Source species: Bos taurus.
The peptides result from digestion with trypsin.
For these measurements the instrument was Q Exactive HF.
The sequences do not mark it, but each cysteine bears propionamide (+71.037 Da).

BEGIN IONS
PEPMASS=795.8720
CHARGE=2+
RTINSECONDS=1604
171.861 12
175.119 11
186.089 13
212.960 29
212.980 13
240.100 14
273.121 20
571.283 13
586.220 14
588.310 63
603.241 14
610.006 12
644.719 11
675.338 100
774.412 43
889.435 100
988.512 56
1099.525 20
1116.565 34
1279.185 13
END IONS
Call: DSSGQQVDVSPTSQR
ID confidence: 99%
Chemical formula: C62H103N21O28
Mass error: +0.8 ppm
Backbone bonds with an ion: 7 of 14
Source protein: Aconitate hydratase, mitochondrial (ACO2, P20004)
Observed mass: 1589.729 Da
Stretches of unproven order: D1-Q5, P11-Q14
Peaks accounted for:
175.119: y1
186.089: int. GQ
273.121: int. SGQ
571.283: y5-NH3
586.220: b6-NH3
588.310: y5
603.241: b6
675.338: y6
774.412: y7
889.435: y8
988.512: y9
1099.525: y10-NH3
1116.565: y10